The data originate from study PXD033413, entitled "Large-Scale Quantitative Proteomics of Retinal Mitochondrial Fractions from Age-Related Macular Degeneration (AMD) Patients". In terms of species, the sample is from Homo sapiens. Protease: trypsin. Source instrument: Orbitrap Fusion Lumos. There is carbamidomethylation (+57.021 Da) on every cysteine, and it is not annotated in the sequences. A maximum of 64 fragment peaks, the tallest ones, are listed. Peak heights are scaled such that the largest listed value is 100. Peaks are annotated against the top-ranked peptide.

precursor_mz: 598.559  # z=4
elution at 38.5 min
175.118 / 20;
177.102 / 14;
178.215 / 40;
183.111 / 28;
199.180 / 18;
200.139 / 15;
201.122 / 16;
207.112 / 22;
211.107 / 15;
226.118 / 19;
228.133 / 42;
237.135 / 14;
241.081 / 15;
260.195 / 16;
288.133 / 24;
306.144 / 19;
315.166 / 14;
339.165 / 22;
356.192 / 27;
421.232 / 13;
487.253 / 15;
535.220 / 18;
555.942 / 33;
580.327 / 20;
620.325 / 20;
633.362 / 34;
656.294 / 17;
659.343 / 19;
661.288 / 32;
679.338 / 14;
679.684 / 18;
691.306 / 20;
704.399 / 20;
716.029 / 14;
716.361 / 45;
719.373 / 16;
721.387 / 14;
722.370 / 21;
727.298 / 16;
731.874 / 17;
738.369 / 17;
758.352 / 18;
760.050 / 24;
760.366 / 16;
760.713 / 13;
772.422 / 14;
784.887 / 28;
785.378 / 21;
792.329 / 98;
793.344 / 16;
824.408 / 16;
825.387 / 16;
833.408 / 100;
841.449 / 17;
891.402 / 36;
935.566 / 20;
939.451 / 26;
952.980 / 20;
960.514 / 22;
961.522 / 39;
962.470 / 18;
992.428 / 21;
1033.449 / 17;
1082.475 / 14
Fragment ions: {"260.195": "y2 +IK", "633.362": "y5 +PEF", "704.399": "y6 +A", "841.449": "y7 +H", "421.232": "y7++", "784.887": "y13++", "833.408": "y14++ +P", "555.942": "y14+++", "679.338": "y17+++ +LEK", "760.050": "y19+++ +NQ", "228.133": "b2 +LN", "356.192": "b3 +Q", "939.451": "y8-NH3", "824.408": "y14-H2O++", "952.980": "y16-H2O++", "211.107": "b2-NH3", "339.165": "b3-NH3", "580.327": "b10-H2O++", "200.139": "a2", "487.253": "int(PEFI)"}
Ranking:
1) LNQLEKPPEKEEDHAPEFIK (prob. 0.90)
Mods: none | Formula: C107H167N27O35 | Share of listed intensity explained: 35% | Backbone bonds with an ion: 9 of 19 | Protein match: Actin-associated protein FAM107A (FAM107A, O95990) | Organism: Homo sapiens | Stretches of unproven order: L4-K6, P8-D13, P16-F18, I19-K20